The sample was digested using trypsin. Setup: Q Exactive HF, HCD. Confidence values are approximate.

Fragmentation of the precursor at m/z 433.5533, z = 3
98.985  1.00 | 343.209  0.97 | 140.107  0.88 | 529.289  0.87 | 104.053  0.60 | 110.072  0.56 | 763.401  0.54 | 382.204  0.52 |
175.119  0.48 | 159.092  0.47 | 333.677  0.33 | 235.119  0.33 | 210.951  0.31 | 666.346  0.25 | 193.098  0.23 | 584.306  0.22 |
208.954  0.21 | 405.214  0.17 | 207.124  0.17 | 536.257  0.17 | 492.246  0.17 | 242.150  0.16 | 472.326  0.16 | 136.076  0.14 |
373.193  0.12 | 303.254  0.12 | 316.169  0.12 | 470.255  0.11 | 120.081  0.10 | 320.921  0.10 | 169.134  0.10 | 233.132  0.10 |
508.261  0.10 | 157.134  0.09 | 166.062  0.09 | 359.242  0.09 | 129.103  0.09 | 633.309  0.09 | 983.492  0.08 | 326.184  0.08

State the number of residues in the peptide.
10 amino acid residues.

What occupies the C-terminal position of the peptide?
R, that is, arginine.

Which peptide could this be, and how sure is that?
MK(+56.03)GYPHWPAR, 90%

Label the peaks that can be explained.
imm(M) = 104.053, imm(H) = 110.072, imm(Y) = 136.076, imm(W) = 159.092, y1 = 175.119, int PH-CO = 207.124, int PH = 235.119, int K(+56.03)G = 242.150, b2 = 316.169, y3-NH3 = 326.184, y5 2+ = 333.677, y3 = 343.209, b3 = 373.193, y6 2+ = 382.204, int K(+56.03)GY = 405.214, y8 2+ = 492.246, a4 = 508.261, y4 = 529.289, b4 = 536.257, y9 2+ = 584.306, b5 = 633.309, y5 = 666.346, y6 = 763.401, y8 = 983.492

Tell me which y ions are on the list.
y1, y3, y4, y5, y6, y8 and y9.

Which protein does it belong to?
PC4 and SFRS1-interacting protein (PSIP1, O75475), residues 15 to 24; it is shared, with other genes numbering 3.